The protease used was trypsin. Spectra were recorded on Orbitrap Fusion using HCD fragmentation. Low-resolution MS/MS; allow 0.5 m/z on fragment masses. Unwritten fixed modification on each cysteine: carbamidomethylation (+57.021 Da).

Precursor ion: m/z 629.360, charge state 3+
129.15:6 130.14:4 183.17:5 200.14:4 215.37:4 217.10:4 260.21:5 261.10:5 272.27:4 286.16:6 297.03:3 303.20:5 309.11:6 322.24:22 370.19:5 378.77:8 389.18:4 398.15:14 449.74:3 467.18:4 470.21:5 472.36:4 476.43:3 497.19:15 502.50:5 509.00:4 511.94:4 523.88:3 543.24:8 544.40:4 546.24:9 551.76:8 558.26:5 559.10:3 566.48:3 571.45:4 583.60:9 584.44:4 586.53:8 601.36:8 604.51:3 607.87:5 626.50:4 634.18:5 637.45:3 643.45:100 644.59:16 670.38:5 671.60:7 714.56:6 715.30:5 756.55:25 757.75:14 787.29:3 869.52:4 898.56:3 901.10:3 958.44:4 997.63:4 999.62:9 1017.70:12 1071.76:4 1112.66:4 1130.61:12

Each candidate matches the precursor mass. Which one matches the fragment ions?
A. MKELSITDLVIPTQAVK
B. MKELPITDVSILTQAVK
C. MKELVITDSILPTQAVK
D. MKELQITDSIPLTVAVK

It's C: MKELVITDSILPTQAVK.

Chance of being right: 99%
Ions assigned:
y5: 546.24
y6: 643.45
y6²⁺: 322.24
y7: 756.55
y10: 1071.76
b2: 260.21
b3: 389.18
b4: 502.50
b5: 601.36
b6: 714.56
b9: 1017.70
b10: 1130.61
y1-H2O: 129.15
b5-H2O: 583.60
b9-H2O: 999.62
y6+i: 644.59